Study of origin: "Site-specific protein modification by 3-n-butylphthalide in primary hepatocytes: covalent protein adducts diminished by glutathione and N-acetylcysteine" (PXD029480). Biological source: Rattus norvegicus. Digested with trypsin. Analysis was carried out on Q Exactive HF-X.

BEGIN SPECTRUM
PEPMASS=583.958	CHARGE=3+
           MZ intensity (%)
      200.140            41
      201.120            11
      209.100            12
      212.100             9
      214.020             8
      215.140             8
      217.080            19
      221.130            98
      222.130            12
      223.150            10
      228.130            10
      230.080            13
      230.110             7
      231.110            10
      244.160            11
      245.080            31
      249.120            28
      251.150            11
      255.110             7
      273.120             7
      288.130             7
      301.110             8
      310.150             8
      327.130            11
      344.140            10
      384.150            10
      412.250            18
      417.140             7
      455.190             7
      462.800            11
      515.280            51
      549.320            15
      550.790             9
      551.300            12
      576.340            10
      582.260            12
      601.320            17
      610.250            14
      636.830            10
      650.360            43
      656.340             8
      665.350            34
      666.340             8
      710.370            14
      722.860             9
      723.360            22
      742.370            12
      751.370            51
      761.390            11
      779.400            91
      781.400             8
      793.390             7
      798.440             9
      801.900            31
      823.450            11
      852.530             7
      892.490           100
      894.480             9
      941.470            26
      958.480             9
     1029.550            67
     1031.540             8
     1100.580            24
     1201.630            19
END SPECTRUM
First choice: FTGDGATAHLETGGFIR (99%)
PTMs: none
Calculated monoisotopic mass: 1748.8482 Da
Cleavages seen: 12 of 16
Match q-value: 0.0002
Observed mass: 1748.852 Da
Order not shown by the fragments: G13-R17
Annotated peaks: 892.490 (y8), 221.130 (a2), 779.400 (y7), 1029.550 (y9), 751.370 (y15++), 515.280 (y9++), 650.360 (y6), 665.350 (y13++), 801.900 (y16++), 249.120 (b2), 1100.580 (y10), 1201.630 (y11), 601.320 (y11++), 549.320 (y5), 742.370 (y15-H2O++), 251.150 (internal-HL), 761.390 (y7-H2O), 231.110 (b2-H2O), 636.830 (y12++), 722.860 (y14++), 550.790 (y10++), 310.150 (internal-TAH), 656.340 (y13-H2O++), 288.130 (b3-H2O), 793.390 (y16-NH3++)